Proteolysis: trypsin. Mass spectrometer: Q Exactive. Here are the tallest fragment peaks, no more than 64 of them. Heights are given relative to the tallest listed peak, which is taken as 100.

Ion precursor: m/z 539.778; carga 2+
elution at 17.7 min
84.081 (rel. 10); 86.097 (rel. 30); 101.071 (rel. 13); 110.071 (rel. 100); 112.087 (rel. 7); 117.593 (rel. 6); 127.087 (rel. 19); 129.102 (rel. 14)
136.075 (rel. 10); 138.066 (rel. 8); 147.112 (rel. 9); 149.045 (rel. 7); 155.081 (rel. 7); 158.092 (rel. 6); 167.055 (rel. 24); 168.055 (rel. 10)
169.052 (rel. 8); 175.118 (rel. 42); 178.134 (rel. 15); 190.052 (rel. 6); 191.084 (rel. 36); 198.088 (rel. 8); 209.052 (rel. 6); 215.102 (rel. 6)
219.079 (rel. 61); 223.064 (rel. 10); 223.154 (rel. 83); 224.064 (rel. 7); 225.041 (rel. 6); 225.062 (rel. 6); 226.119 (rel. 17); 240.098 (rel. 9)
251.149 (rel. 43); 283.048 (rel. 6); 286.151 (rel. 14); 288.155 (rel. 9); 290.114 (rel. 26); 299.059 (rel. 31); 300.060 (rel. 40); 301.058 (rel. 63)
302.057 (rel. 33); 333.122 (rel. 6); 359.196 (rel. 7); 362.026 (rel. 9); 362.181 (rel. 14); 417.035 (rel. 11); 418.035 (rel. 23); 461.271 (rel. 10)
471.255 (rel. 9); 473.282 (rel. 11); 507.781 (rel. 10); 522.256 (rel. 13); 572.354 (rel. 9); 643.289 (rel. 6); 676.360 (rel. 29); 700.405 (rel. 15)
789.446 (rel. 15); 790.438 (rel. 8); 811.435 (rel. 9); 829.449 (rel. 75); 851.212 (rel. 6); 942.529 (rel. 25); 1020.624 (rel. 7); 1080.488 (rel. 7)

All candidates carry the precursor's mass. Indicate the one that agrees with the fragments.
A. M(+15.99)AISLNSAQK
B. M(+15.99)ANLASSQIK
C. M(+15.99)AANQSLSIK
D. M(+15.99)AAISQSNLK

Answer: D

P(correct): 98%
Fragment matches: y1 (147.112) | y4 (461.271) | y6 (676.360) | y7 (789.446) | b2 (219.079) | b3 (290.114) | y1-H2O (129.102) | b2-CH4SO (155.081) | b3-CH4SO (226.119) | a2 (191.084) | parent-CH4SO²⁺ (507.781) | Imm-K-NH3 (84.081) | Imm-L/I (86.097) | Imm-Q (101.071)
Likely interfering peptide: HIEQVVAAGR [z=2] - y1 (175.118) | b2 (251.149) | y5 (473.282) | y7 (700.405) | y8 (829.449) | y9 (942.529)